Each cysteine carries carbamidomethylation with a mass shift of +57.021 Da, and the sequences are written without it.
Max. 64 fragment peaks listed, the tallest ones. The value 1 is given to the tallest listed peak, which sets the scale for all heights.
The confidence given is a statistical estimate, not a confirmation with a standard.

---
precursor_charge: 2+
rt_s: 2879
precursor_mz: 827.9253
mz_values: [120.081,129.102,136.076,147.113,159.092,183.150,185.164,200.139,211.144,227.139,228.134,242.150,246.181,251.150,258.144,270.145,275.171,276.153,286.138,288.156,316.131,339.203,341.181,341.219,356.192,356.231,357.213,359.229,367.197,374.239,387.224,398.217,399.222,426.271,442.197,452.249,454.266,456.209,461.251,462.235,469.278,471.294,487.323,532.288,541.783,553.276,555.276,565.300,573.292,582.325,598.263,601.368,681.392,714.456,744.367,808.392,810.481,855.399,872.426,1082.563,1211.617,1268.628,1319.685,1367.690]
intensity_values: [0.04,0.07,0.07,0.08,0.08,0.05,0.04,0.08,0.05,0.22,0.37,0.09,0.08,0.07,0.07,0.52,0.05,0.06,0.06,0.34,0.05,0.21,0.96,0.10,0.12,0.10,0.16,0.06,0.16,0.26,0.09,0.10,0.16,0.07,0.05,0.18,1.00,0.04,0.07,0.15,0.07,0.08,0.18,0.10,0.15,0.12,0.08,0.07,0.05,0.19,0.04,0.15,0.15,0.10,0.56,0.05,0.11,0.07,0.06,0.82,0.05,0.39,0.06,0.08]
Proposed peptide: SSIVGEPLQPDAWQK
Conf.: 99%
Formula: C74H115N19O24 | Precursor mass error: -0.1 ppm | Explained intensity: 43% | Measured neutral mass: 1653.836 Da
Peak annotations: 129.102 -> y1-H2O, 147.113 -> y1, 159.092 -> immonium W, 258.144 -> y2-NH3, 270.145 -> b3-H2O, 275.171 -> y2, 286.138 -> int. VGE, 288.156 -> b3, 339.203 -> int. PLQ, 357.213 -> int. SIVG, 359.229 -> a4, 387.224 -> b4, 399.222 -> int. IVGE, 461.251 -> y3, 532.288 -> y4, 541.783 -> y9^2+, 555.276 -> b6-H2O, 573.292 -> b6, 598.263 -> int. PDAWQ, 744.367 -> y6, 855.399 -> y7-NH3, 872.426 -> y7, 1082.563 -> y9, 1211.617 -> y10, 1268.628 -> y11, 1367.690 -> y12

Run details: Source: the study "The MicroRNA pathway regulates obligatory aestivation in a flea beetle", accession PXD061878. The sample comes from Psylliodes chrysocephalus. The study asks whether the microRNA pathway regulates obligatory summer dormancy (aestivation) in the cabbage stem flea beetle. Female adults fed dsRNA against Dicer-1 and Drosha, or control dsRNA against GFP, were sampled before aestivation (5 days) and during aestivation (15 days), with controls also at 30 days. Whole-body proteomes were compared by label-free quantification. Experimental condition: material: whole body, adult females (pool of 4). Proteolytic enzyme: trypsin. Acquisition: HCD on Q Exactive.